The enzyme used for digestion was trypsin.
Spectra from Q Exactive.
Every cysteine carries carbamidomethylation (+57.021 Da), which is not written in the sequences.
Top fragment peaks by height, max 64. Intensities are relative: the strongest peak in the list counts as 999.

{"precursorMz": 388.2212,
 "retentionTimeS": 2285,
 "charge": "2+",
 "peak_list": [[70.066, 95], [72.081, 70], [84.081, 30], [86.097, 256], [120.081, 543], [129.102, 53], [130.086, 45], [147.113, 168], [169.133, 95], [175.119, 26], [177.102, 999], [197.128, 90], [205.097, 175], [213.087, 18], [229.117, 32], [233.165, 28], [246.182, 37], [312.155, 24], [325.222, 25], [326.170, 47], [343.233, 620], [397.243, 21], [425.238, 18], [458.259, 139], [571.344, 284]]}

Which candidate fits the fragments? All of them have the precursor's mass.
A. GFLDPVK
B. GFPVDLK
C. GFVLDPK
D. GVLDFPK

Chosen: A (GFLDPVK).

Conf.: firm
Fragment matches:
  70.066 Imm-P
  72.081 Imm-V
  84.081 Imm-K-NH3
  86.097 Imm-L/I
  120.081 Imm-F
  129.102 y1-H2O
  130.086 y1-NH3
  147.113 y1
  169.133 PV-CO internal
  177.102 a2
  197.128 PV internal
  205.097 b2
  213.087 DP internal
  229.117 LD internal
  246.182 y2
  312.155 DPV internal
  325.222 y3-H2O
  326.170 LDP internal
  343.233 y3
  425.238 LDPV internal
  458.259 y4
  571.344 y5